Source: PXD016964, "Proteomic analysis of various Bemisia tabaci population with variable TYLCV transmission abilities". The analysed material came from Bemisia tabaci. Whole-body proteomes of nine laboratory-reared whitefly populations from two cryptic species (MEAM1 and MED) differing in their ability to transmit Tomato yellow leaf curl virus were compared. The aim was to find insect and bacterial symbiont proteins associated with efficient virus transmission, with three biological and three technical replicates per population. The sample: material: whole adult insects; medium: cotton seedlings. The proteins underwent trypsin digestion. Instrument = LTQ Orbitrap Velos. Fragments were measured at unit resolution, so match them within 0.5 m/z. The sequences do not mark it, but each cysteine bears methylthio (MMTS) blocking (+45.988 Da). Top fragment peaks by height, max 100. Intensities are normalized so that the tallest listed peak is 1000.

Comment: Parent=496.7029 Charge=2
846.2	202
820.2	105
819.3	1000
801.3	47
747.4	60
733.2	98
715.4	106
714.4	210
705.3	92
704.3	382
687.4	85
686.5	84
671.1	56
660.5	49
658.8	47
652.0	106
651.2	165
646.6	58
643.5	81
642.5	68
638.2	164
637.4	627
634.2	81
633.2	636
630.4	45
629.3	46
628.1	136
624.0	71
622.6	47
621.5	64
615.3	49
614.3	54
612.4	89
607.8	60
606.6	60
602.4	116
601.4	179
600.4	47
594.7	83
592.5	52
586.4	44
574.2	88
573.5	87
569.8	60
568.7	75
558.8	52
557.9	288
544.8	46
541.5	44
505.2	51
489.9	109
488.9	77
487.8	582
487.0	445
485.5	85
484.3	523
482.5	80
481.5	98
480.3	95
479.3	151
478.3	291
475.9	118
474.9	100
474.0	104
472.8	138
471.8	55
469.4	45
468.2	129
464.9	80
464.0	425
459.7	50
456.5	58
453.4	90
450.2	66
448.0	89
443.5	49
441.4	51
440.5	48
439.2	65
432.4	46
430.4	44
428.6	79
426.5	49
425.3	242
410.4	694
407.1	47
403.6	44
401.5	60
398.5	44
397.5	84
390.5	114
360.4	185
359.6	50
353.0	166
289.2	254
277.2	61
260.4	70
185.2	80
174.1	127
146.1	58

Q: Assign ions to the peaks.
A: y4 = 484.3, y5 +C = 633.2, y6 +A = 704.3, y7 +D = 819.3, y7^2 = 410.4, b1 +[Acetyl]-M = 174.1, b2 +D = 289.2, b6 = 733.2, b7 +L = 846.2, y7-18 = 801.3, a1 = 146.1, p-18^2 = 487.8, y5+i = 634.2, y6+i = 705.3, y7+i = 820.2

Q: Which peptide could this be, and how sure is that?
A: {"[Acetyl]-MDACSHLK": "high, 99%"}

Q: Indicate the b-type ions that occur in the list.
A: b1, b2, b6 and b7.